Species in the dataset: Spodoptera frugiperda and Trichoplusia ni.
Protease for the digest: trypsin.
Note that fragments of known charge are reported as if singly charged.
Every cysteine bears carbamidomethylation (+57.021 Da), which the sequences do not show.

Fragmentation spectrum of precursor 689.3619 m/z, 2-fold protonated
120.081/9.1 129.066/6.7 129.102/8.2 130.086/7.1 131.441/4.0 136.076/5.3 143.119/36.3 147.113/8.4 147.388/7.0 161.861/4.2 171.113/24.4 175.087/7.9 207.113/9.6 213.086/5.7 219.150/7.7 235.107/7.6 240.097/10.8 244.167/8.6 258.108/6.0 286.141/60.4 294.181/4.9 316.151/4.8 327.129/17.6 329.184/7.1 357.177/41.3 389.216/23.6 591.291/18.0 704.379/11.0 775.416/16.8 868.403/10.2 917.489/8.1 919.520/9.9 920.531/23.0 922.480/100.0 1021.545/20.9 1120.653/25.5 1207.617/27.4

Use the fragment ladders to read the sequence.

The neutral mass calculated from the precursor m/z 689.3619 and charge 2+ is 1376.709 Da.

From the C-terminus, the y series, with water plus one proton (19.018) as its origin:
y1 147.113: +128.095 = K
y? 389.216: +242.103 = perhaps N + Q (order unknown)
y? 591.291: +202.075 = perhaps A + M, or D + S (order unknown)
y? 704.379: +113.088 = L/I
y? 775.416: +71.037 = A
y? 922.480: +147.064 = F
y? 1021.545: +99.065 = V
y? 1207.617: +186.072 = perhaps W, or A + D, or E + G (order unknown)
Step from the last y ion to MH+: 170.10 = perhaps A + V, or G + L/I (order unknown)

The b series is read from the N-terminus and starts from a proton (1.007):
b2 171.113: +170.106 = perhaps A + V, or G + L/I (order unknown)
b3 286.141: +115.028 = D
b4 357.177: +71.036 = A

Result: {170.106}DAVFAL{202.075}{242.103}K, incomplete where a mass is shown. L is written for L/I.

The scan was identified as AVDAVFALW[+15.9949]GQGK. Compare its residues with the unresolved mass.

170.106: AV, 170.106 by calculation
202.075: W[+15.9949], 202.074 by calculation
242.103: GQG, 242.102 by calculation
The peptide's calculated mass is 1376.709 Da.

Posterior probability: 0.90
Matched peaks: y8+ 922.480 | b3+ 286.141 | b4+ 357.177 | a2+ 143.119 | y11+ 1207.617 | b2+ 171.113 | y4+ 389.216 | y9+ 1021.545 | y5+ 591.291 | y7+ 775.416 | y6+ 704.379 | F immonium 120.081 | y1+ 147.113 | y1-H2O+ 129.102 | y1-NH3+ 130.086 | a4+ 329.184